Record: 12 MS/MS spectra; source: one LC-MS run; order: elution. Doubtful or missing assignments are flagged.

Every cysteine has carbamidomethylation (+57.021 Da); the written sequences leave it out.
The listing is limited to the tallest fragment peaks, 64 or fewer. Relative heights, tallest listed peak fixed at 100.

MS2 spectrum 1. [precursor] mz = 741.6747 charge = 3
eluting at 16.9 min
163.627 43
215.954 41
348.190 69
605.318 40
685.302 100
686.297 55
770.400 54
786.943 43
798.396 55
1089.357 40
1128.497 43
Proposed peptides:
1) RGDNQNLQSDNQNYDISNK	60%
Peak labels:
* 348.190 = y3
* 685.302 = b6
* 798.396 = b7
* 1128.497 = b10

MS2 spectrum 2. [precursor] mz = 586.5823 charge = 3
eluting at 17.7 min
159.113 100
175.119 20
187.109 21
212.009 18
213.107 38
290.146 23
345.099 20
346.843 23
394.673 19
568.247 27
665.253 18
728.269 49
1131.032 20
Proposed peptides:
1) SVDQKEDDLCYDDR	90%
Peak labels:
* 175.119 = y1
* 290.146 = y2
* 568.247 = y4
* 728.269 = y5
* 187.109 = b2
* 159.113 = a2

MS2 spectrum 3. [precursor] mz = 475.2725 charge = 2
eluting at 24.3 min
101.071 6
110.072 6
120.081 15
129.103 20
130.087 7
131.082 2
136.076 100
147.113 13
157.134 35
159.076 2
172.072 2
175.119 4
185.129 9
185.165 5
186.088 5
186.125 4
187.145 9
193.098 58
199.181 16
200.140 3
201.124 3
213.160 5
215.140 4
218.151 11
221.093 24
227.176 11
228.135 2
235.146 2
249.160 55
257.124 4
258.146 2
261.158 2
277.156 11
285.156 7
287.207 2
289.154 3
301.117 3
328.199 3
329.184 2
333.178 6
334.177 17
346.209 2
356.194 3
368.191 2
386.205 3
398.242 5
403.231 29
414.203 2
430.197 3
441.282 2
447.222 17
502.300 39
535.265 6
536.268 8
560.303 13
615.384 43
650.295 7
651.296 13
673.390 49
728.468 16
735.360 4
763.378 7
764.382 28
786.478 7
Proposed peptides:
1) YILINGEK	99%
Peak labels:
* 147.113 = y1
* 333.178 = y3
* 447.222 = y4
* 560.303 = y5
* 673.390 = y6
* 786.478 = y7
* 277.156 = b2
* 129.103 = y1-H2O
* 130.087 = y1-NH3
* 258.146 = y2-H2O
* 430.197 = y4-NH3
* 249.160 = a2
* 285.156 = internal ING
* 301.117 = internal NGE
* 398.242 = internal LING
* 136.076 = Y immonium

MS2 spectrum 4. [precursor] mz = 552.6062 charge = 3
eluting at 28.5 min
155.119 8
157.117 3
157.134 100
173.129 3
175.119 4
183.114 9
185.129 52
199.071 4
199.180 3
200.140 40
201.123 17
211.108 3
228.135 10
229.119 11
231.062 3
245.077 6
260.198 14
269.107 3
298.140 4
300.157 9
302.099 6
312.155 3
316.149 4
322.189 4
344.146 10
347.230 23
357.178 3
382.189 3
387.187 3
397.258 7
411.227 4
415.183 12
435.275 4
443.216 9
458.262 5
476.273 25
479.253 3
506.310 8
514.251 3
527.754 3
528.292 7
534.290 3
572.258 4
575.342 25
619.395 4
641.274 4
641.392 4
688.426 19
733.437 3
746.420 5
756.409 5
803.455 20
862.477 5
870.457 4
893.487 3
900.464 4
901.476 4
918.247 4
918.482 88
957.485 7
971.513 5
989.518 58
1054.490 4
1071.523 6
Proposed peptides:
1) NIEDINSNDIMHIK	99%
Peak labels:
* 260.198 = y2
* 397.258 = y3
* 528.292 = y4
* 641.392 = y5
* 756.409 = y6
* 870.457 = y7
* 957.485 = y8
* 479.253 = y8 2+
* 1071.523 = y9
* 228.135 = b2
* 357.178 = b3
* 1054.490 = y9-NH3
* 527.754 = y9-NH3 2+
* 211.108 = b2-NH3
* 200.140 = a2

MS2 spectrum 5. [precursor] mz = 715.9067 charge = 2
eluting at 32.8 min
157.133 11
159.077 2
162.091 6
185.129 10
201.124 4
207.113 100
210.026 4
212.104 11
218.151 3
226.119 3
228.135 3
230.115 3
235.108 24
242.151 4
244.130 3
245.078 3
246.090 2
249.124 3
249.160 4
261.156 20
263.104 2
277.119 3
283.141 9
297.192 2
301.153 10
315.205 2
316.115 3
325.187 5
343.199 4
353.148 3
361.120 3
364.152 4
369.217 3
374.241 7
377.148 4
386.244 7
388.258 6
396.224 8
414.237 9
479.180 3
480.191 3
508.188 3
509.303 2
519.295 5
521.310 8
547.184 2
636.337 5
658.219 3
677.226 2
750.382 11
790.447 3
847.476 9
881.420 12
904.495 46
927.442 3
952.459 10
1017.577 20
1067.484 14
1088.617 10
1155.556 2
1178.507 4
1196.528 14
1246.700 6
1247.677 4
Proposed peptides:
1) IAGTAIGGGTLMGLAK	99%
Peak labels:
* 218.151 = y2
* 388.258 = y4
* 519.295 = y5
* 790.447 = y8
* 847.476 = y9
* 904.495 = y10
* 1017.577 = y11
* 1088.617 = y12
* 1246.700 = y14
* 185.129 = b2
* 242.151 = b3
* 343.199 = b4
* 414.237 = b5
* 201.124 = y2-NH3
* 325.187 = b4-H2O
* 396.224 = b5-H2O
* 509.303 = b6-H2O
* 157.133 = a2
* 315.205 = a4
* 386.244 = a5
* 212.104 = internal AGT-H2O
* 228.135 = internal IGG
* 230.115 = internal AGT
* 301.153 = internal AGTA

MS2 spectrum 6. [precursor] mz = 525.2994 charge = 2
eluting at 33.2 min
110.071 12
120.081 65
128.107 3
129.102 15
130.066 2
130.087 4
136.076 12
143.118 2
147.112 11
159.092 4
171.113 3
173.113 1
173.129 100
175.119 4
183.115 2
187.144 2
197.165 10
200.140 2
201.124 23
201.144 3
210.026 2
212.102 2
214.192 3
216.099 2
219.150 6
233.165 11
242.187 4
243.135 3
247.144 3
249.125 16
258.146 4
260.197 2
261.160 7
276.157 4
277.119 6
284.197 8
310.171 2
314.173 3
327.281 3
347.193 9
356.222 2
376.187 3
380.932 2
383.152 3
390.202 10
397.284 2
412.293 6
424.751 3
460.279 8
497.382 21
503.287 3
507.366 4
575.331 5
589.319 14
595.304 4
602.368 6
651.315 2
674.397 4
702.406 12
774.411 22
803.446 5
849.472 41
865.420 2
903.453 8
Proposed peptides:
1) SIFLEIAEK	99%
Peak labels:
* 147.112 = y1
* 276.157 = y2
* 347.193 = y3
* 460.279 = y4
* 589.319 = y5
* 702.406 = y6
* 849.472 = y7
* 201.124 = b2
* 129.102 = y1-H2O
* 130.087 = y1-NH3
* 258.146 = y2-H2O
* 183.115 = b2-H2O
* 173.129 = a2
* 233.165 = internal IF-CO
* 243.135 = internal LE
* 261.160 = internal IF
* 314.173 = internal EIA
* 390.202 = internal FLE
* 503.287 = internal IFLE
* 120.081 = F immonium
Probably mixed in: VFEVGPVFR [z=2] - y1 175.119, b2 247.144, b3 376.187, y5 575.331, y6 674.397, y7 803.446

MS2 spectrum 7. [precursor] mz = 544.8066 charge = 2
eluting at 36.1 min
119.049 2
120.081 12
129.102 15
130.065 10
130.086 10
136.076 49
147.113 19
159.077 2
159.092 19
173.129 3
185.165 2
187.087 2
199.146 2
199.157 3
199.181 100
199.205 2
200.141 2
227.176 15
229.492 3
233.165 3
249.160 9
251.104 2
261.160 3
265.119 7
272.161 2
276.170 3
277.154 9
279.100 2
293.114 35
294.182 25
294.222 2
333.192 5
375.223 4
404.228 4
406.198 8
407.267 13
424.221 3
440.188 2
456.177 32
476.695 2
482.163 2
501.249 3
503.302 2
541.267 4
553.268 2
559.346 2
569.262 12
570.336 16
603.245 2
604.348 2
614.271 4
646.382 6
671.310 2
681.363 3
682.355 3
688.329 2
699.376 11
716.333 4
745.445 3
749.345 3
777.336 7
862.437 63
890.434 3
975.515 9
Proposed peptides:
1) LIYEYLFK	99%
Peak labels:
* 147.113 = y1
* 294.182 = y2
* 407.267 = y3
* 570.336 = y4
* 699.376 = y5
* 862.437 = y6
* 975.515 = y7
* 227.176 = b2
* 682.355 = b5
* 129.102 = y1-H2O
* 130.086 = y1-NH3
* 276.170 = y2-H2O
* 277.154 = y2-NH3
* 681.363 = y5-H2O
* 199.181 = a2
* 233.165 = internal LF-CO
* 261.160 = internal LF
* 265.119 = internal YE-CO
* 293.114 = internal YE
* 406.198 = internal IYE
* 424.221 = internal YLF
* 456.177 = internal YEY
* 553.268 = internal EYLF
* 569.262 = internal IYEY
* 120.081 = F immonium
* 136.076 = Y immonium

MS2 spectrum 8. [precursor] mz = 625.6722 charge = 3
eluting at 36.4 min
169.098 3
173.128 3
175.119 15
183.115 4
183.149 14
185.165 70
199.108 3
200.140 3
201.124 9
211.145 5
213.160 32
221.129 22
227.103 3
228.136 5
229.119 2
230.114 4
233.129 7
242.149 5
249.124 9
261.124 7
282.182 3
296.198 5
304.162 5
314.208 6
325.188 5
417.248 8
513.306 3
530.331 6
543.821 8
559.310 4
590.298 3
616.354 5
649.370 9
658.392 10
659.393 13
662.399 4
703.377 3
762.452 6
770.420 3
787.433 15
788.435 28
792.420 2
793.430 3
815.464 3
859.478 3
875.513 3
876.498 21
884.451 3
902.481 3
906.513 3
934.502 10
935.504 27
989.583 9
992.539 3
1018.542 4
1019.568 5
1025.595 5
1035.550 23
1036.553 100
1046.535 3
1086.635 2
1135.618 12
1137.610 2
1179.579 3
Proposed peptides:
1) EVIQILNYIEENNKR	90%
Peak labels:
* 175.119 = y1
* 1179.579 = y9
* 590.298 = y9 2+
* 703.377 = y11 2+
* 229.119 = b2
* 201.124 = a2
* 314.208 = a3
Probably mixed in: IVTFEQILER [z=2] - b2 213.160, y2 304.162, y3 417.248, y4 530.331, y5 658.392, y6 787.433, y7 934.502, y8 1035.550

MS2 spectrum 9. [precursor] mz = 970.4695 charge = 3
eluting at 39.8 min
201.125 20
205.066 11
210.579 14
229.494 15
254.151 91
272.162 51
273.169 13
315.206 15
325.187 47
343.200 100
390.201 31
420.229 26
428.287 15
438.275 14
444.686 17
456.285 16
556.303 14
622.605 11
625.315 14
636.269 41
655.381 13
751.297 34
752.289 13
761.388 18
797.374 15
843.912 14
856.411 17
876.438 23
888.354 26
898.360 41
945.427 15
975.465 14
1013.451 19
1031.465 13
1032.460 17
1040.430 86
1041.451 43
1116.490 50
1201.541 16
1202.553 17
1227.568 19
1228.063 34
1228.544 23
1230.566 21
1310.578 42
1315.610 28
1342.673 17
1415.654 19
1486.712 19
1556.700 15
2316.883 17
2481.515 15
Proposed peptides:
1) ASIALPDVHAGYGFSIGNVAAFDMDNEK	90%
Peak labels:
* 390.201 = y3
* 636.269 = y5
* 751.297 = y6
* 898.360 = y7
* 1310.578 = y12
* 1227.568 = y23 2+
* 272.162 = b3
* 343.200 = b4
* 456.285 = b5
* 254.151 = b3-H2O
* 325.187 = b4-H2O
* 438.275 = b5-H2O
* 315.206 = a4
* 428.287 = a5
* 201.125 = internal SI
* 1228.063 = y23 2+ isotope

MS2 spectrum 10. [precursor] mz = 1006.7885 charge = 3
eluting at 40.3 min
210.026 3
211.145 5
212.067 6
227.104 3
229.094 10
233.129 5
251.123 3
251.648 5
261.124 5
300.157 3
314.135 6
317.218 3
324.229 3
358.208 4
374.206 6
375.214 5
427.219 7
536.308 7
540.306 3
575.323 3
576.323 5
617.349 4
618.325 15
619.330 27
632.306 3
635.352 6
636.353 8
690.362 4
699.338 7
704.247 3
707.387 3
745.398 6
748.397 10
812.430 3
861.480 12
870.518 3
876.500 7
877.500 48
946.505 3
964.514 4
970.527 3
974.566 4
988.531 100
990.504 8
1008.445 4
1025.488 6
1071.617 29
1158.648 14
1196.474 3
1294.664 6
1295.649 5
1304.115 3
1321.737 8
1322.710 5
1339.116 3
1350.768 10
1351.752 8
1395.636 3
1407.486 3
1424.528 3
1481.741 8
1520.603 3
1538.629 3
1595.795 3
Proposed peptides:
1) NNNNEDEDHLNDLCYSPLLMEDIIK	90%
Peak labels:
* 617.349 = y5
* 748.397 = y6
* 861.480 = y7
* 974.566 = y8
* 1071.617 = y9
* 536.308 = y9 2+
* 1158.648 = y10
* 1481.741 = y12
* 1395.636 = y23 2+
* 229.094 = b2
* 1424.528 = b12
* 212.067 = b2-NH3
* 1407.486 = b12-NH3
* 704.247 = b12-NH3 2+
* 1520.603 = b13-NH3
* 324.229 = internal PLL
* 699.338 = internal PLLMED

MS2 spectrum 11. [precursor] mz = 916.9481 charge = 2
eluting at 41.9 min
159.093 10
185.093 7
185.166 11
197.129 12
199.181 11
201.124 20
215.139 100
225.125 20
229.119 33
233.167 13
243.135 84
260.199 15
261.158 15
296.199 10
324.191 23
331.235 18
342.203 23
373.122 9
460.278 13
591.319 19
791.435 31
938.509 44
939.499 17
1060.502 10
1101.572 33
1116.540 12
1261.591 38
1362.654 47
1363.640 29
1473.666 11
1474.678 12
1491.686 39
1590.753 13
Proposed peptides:
1) ELVETCYFSLMEAIK	99%
Peak labels:
* 260.199 = y2
* 331.235 = y3
* 460.278 = y4
* 591.319 = y5
* 791.435 = y7
* 938.509 = y8
* 1101.572 = y9
* 1261.591 = y10
* 1362.654 = y11
* 1491.686 = y12
* 1590.753 = y13
* 243.135 = b2
* 342.203 = b3
* 1473.666 = y12-H2O
* 1474.678 = y12-NH3
* 225.125 = b2-H2O
* 324.191 = b3-H2O
* 215.139 = a2
* 201.124 = internal SL
* 229.119 = internal VE

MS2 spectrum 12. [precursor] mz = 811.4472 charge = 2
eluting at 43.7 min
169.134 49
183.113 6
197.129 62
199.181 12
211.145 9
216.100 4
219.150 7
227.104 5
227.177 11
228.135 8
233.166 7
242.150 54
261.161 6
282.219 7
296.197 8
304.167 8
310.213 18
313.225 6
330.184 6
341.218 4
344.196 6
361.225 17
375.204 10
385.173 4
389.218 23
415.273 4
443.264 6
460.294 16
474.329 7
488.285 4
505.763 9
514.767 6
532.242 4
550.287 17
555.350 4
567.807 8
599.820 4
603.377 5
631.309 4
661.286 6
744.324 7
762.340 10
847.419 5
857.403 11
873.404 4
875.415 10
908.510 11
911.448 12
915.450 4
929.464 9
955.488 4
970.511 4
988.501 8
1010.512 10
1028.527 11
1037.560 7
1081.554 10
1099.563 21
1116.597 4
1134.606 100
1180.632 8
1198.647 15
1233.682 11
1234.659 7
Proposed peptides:
1) GALFVPESAFETLIK	99%
Peak labels:
* 474.329 = y4
* 603.377 = y5
* 908.510 = y8
* 1037.560 = y9
* 1134.606 = y10
* 567.807 = y10 2+
* 1233.682 = y11
* 242.150 = b3
* 389.218 = b4
* 488.285 = b5
* 1116.597 = y10-H2O
* 361.225 = a4
* 460.294 = a5
* 344.196 = internal FVP
* 385.173 = internal PESA
* 532.242 = internal PESAF
* 661.286 = internal PESAFE

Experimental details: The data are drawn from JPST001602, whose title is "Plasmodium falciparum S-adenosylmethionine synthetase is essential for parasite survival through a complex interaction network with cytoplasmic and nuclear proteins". Experimental condition: organism: Plasmodium falciparum; strain: NF54; extract: streptavidin pull-down of biotinylated proteins; method: nanoLC-MS/MS Orbitrap Exploris 480 DDA positive mode. The proteins underwent trypsin digestion. The technique used to fragment the peptides was HCD.